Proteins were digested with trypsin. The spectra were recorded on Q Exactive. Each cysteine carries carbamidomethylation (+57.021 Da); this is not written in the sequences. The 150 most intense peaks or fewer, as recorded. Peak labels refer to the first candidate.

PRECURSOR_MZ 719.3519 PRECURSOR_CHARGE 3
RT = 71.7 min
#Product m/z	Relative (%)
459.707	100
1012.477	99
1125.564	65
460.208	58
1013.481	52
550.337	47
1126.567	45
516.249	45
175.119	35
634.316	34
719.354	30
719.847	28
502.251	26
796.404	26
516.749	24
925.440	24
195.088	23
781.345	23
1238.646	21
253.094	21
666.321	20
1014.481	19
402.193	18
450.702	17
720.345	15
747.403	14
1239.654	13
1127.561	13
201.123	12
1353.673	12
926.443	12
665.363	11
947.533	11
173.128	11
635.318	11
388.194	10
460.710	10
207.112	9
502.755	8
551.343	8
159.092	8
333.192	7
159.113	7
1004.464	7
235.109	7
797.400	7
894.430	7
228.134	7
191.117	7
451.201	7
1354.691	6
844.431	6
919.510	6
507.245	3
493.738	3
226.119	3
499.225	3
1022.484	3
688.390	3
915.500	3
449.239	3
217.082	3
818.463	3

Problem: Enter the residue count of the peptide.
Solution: Length: 18 residues.

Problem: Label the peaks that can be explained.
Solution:
173.128 → LS-CO internal
175.119 → y1
195.088 → b2
201.123 → LS internal
217.082 → SE internal
253.094 → DH internal
402.193 → b7++
450.702 → b8-H2O++
451.201 → b8-H2O++ M+1
459.707 → b8++
460.208 → b8++ M+1
460.710 → b8++ M+2
507.245 → b9-H2O++
516.249 → b9++
516.749 → b9++ M+1
550.337 → y4
551.343 → y4 M+1
665.363 → y5
666.321 → b6
719.354 → precursor+++
796.404 → y6
797.400 → y6 M+1
925.440 → y7
926.443 → y7 M+1
1012.477 → y8
1013.481 → y8 M+1
1014.481 → y8 M+2
1125.564 → y9
1126.567 → y9 M+1
1127.561 → y9 M+2
1238.646 → y10
1239.654 → y10 M+1
1353.673 → y11

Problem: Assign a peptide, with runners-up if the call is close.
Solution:
1. HGDKIDHDILSEMDVLYR, 0.99

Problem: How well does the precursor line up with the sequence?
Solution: -1.4 ppm, based on a calculated m/z of 719.3529.

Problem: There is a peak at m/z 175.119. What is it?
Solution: m/z: 175.119 | Ion: y1 | Description: the last residue (R), charge 1+

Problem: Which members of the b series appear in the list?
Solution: b2, b6, b7, b8 and b9.

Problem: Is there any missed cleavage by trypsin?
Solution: 1 in total, after K4.